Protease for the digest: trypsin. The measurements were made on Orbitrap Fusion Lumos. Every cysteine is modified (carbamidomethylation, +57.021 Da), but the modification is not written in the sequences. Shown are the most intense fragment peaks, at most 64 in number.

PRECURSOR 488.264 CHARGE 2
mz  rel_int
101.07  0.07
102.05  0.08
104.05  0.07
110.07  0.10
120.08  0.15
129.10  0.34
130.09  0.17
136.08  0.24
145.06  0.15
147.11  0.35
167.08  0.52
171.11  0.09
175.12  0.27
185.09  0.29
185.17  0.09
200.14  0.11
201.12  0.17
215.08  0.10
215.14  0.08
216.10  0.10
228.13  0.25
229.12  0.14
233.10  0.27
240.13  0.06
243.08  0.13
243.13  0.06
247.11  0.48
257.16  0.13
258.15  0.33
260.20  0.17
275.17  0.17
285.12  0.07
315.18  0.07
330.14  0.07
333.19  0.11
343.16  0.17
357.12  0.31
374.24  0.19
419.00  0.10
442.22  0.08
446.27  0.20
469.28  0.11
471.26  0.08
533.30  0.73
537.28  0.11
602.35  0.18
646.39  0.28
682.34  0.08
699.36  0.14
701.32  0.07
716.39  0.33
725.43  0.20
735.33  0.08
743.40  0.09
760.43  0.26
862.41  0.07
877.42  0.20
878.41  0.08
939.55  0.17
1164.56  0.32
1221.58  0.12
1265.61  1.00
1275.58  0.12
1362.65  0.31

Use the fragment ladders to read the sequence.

The precursor ion (m/z 488.264, charge 2+) has a neutral mass of 974.513 Da.

y series from the C-terminal end, starting value H2O + H+ (19.018):
y1 175.12: +156.10 = R
y3 333.19: +158.07 = a gap (could be A + S, or G + T, in either order)
y4 446.27: +113.08 = L/I
y5 533.30: +87.03 = S
y6 646.39: +113.09 = L/I
y7 760.43: +114.04 = N
Beyond the last y ion, up to the whole peptide (MH+): 215.09 = a gap (could be N + T, or Q + S, in either order)

The b series goes from the N-terminus, and its starting value is a proton (1.007):
b2 145.06: +144.05 = a gap (could be G + S, in either order)
b3 216.10: +71.04 = A
b4 330.14: +114.04 = N

From these steps alone: [144.05]ANLSL[158.07]R. L stands for leucine or isoleucine, which have the same mass.

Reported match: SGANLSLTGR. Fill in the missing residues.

Gap 144.05 -> SG (144.053)
Gap 158.07 -> TG (158.069)
Its calculated mass is 974.515 Da, and the precursor gives 974.513.

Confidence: secure
What each peak is: [(145.06, "b2"), (175.12, "y1"), (216.10, "b3"), (315.18, "y3-18"), (330.14, "b4"), (333.19, "y3"), (446.27, "y4"), (533.30, "y5"), (646.39, "y6"), (743.40, "y7-17"), (760.43, "y7")]
Apparently also in the isolation window: TPTMRPQDFNTR [z=3] - y4 537.28, y7 877.42, y9 1164.56, y10 1265.61, y11 1362.65